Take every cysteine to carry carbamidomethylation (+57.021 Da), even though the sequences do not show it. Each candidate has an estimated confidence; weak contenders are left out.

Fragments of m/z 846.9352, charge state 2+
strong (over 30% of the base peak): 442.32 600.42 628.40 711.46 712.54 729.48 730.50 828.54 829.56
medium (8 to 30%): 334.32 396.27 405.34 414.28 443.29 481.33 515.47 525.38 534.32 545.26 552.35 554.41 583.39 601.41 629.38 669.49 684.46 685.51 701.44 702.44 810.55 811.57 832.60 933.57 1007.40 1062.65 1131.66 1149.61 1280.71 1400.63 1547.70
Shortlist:
1. SMDVEFINEILNIR (0.40)
Observed mass: 1691.856 Da
Peak annotations: 515.47 = y4, 628.40 = y5, 1131.66 = y9, 334.32 = b3, 405.34 = a4, 534.32 = a5, 629.38 = y5 M+1

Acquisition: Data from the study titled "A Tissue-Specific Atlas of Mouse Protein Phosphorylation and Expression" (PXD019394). Sample: Mus musculus. Experimental condition: run type: fraction series; material: brain; extract: whole proteome, in-gel tryptic digest; fraction: 11. Peptides were generated by digestion with trypsin. These are CID spectra acquired on LTQ Orbitrap. Expect fragment mass errors of up to 0.5 m/z.